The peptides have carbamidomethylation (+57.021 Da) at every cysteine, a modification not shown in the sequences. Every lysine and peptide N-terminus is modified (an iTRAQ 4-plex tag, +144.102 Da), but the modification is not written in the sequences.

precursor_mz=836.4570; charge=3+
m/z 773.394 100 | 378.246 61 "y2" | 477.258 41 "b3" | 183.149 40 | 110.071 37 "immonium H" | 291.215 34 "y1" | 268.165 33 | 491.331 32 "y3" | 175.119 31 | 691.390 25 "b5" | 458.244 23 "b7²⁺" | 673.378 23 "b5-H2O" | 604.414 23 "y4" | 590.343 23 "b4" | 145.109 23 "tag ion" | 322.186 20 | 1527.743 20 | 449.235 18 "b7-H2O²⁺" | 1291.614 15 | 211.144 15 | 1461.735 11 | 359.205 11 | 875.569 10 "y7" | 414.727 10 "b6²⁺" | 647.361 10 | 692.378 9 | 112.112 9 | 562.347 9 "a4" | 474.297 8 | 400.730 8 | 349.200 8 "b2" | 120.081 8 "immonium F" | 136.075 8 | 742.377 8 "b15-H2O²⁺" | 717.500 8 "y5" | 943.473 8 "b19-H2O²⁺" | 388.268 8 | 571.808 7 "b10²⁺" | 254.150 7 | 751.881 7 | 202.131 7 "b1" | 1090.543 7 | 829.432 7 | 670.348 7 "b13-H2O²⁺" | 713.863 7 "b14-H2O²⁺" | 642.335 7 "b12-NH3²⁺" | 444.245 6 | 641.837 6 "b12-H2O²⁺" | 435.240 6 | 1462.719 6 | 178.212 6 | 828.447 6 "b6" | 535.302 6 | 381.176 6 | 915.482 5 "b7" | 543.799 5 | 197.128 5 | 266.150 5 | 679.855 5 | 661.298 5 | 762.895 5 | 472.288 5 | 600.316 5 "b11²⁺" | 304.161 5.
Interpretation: GFQLTHSLGGGTGSGMGTLLISK
Probability correct: 99%
Modifications: only the fixed ones
Calculated monoisotopic mass: 2506.3457 Da
Share of listed intensity explained: 51%
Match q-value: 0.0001
Residues whose order the peaks leave open: L8-G10, T12-M16, G17-T18

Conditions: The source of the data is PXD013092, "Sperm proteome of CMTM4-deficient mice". The analysed material came from Mus musculus. Conditions of this sample: material: sperm; itraq mix: Cmtm4 knockout and wild type. Proteins were subjected to digestion with trypsin. The experiment used Q Exactive as its mass spectrometer.